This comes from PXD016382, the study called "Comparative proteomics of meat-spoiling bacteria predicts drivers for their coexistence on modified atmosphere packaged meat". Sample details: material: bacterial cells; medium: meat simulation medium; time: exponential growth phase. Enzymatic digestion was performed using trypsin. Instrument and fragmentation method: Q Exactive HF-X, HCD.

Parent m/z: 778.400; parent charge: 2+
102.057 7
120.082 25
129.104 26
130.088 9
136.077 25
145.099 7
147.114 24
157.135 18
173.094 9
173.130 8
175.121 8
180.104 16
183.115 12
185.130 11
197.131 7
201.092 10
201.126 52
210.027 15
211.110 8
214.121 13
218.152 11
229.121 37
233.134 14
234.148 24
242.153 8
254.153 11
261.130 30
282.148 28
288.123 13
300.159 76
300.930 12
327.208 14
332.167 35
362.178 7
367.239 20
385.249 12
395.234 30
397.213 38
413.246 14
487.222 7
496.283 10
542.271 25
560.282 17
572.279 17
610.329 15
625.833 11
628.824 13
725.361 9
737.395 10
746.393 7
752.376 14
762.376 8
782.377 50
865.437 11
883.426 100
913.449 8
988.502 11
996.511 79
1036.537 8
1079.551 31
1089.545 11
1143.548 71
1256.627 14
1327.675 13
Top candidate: EVAIM(ox)ITGDNVYSK (very high, 99%)
Modified residues: oxidation on M5
Elemental formula: C67H110N16O24S
Intensity explained: 77%
Order not shown by the fragments: E1-V2
Explained peaks: 102.057 [a1] | 129.104 [y1-H2O] | 130.088 [y1-NH3] | 136.077 [imm Y] | 147.114 [y1] | 157.135 [AI-CO internal] | 185.130 [AI internal] | 201.126 [a2] | 211.110 [b2-H2O] | 214.121 [NV internal] | 229.121 [b2] | 233.134 [IM(ox)-CO internal] | 234.148 [y2] | 261.130 [IM(ox) internal] | 282.148 [b3-H2O] | 300.159 [b3] | 332.167 [AIM(ox) internal] | 362.178 [M(ox)IT internal] | 385.249 [a4] | 395.234 [b4-H2O] | 397.213 [y3] | 413.246 [b4] | 496.283 [y4] | 542.271 [b5-H2O] | 560.282 [b5] | 572.279 [y10^2+] | 610.329 [y5] | 628.824 [y11^2+] | 725.361 [y6] | 746.393 [precursor-CH4SO^2+] | 782.377 [y7] | 883.426 [y8] | 996.511 [y9] | 1079.551 [y10-CH4SO] | 1143.548 [y10] | 1256.627 [y11] | 1327.675 [y12]